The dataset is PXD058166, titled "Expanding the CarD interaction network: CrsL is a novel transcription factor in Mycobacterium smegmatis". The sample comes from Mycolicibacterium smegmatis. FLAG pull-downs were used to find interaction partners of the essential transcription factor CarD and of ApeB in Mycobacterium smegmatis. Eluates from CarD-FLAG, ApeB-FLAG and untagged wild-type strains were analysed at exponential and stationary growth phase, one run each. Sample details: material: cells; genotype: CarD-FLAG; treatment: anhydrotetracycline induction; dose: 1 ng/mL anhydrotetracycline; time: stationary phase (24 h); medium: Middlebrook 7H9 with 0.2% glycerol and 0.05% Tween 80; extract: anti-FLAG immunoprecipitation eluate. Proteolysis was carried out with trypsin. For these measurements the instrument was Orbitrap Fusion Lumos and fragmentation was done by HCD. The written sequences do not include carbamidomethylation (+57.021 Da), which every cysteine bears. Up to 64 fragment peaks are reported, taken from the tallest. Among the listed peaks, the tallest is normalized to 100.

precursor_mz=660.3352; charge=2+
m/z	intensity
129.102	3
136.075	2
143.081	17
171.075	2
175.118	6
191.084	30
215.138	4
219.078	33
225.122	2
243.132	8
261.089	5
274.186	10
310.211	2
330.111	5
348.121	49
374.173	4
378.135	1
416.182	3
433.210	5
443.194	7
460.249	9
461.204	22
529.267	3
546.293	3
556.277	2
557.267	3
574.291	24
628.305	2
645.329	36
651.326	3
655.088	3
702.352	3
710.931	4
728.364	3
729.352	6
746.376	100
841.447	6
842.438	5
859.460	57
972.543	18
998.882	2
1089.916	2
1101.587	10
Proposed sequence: SMELLTANGEVR (prob. 0.99)
Precursor error: +0.6 ppm; Matched intensity: 91%; From protein: Decaprenylphosphoryl-beta-D-ribose oxidase (dprE1, A0R607); Position in protein: 147-158; Protein's organism: Mycolicibacterium smegmatis
Marked peaks: y1 175.118, a2 191.084, int LT 215.138, b2 219.078, int EL-H2O 225.122, int EL 243.132, int ME 261.089, y2 274.186, b3-H2O 330.111, b3 348.121, int MEL 374.173, a4 433.210, b4-H2O 443.194, y4 460.249, b4 461.204, a5 546.293, b5-H2O 556.277, y5-NH3 557.267, b5 574.291, y6-NH3 628.305, y6 645.329, parent-H2O^2 651.326, b7-H2O 728.364, y7-NH3 729.352, b7 746.376, y8-H2O 841.447, y8-NH3 842.438, y8 859.460, y9 972.543, y10 1101.587